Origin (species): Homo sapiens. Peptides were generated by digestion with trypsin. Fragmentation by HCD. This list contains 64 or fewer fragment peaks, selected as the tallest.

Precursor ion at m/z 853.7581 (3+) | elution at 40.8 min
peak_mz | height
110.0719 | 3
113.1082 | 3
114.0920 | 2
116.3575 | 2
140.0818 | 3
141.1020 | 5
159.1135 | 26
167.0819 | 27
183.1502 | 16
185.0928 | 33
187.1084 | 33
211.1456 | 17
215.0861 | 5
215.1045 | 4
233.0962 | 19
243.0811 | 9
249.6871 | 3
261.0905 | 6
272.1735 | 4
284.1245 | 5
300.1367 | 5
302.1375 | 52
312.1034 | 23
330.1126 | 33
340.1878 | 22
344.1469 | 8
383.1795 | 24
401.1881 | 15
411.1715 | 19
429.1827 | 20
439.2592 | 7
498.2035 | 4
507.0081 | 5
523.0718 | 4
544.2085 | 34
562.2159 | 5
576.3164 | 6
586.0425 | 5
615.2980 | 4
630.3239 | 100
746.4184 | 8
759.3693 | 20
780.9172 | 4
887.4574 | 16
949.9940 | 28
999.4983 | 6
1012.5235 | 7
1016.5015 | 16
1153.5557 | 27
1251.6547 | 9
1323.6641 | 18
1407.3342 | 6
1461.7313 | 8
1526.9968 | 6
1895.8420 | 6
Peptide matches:
1. EMSVDVPLEVHGLHEKEPSSSPR 90%
Modifications: none | Formula: C109H175N31O38S | Matched intensity: 74% | Bond coverage: 10 of 22 | Stretches of unproven order: E1-M2, S3-D5, P7-H11, G12-L13, P18-S21, P22-R23
Annotation: 272.17: y2; 630.32: y6; 759.37: y7; 887.46: y8; 1016.50: y9; 1153.56: y10; 1323.66: y12; 949.99: y17(2+); 261.09: b2; 562.22: b5; 215.10: y4-17(2+); 243.08: b2-18; 330.11: b3-18; 429.18: b4-18; 544.21: b5-18; 233.10: a2; 159.11: int(SV-28); 167.08: int(PS-18); 183.15: int(PL-28); 185.09: int(PS); 187.11: int(SV); 211.15: int(PL); 284.12: int(SVD-18); 302.14: int(SVD); 340.19: int(PLE); 576.32: int(PLEVH); 110.07: imm H